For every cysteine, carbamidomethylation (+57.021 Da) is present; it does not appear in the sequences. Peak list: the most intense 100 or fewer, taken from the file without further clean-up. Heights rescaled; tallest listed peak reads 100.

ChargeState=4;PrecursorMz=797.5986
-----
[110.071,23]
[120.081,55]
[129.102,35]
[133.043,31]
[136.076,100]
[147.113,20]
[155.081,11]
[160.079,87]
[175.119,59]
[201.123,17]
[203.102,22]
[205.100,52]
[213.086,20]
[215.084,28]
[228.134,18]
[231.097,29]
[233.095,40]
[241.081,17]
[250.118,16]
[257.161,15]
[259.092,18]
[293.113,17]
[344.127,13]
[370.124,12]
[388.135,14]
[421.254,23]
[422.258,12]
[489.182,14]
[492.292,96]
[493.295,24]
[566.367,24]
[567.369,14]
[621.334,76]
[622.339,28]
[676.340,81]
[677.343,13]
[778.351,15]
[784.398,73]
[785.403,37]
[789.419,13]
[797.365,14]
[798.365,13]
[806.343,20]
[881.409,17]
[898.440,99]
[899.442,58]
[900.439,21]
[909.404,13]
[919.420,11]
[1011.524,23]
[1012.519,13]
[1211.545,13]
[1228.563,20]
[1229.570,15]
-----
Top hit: (ac)-MTEEEVEM(ox)LVAGHEDSNGCINYEAFVR 65%; (ac)-M(ox)TEEEVEMLVAGHEDSNGCINYEAFVR 25%
Organism: Homo sapiens
Measured neutral mass: 3186.365 Da
Fragment annotation under the best match: 110.071 [imm(H)], 120.081 [imm(F)], 133.043 [imm(C(cam))], 136.076 [imm(Y)], 175.119 [y1], 203.102 [internal-TE-28], 213.086 [internal-TE-18], 228.134 [internal-IN], 231.097 [internal-TE], 241.081 [internal-EE-18], 257.161 [y2-17], 259.092 [internal-EE], 293.113 [internal-YE], 370.124 [internal-EEE-18], 388.135 [internal-EEE], 421.254 [y3], 422.258 [y3 isotope], 489.182 [internal-TEEE], 492.292 [y4], 493.295 [y4 isotope], 621.334 [y5], 622.339 [y5 isotope], 784.398 [y6], 785.403 [y6 isotope], 881.409 [y7-17], 898.440 [y7], 899.442 [y7 isotope], 900.439 [y7 2nd isotope], 1011.524 [y8], 1012.519 [y8 isotope], 1211.545 [y10-17]

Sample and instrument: Taxonomy: Homo sapiens. The sample: clinical group: histologically normal; time: adult; material: rectum; extract: basic reversed-phase peptide fractionation; method: basic reversed-phase fractionation, LTQ Orbitrap Elite; fraction: 05. The proteins were cleaved with trypsin. Fragmentation: HCD.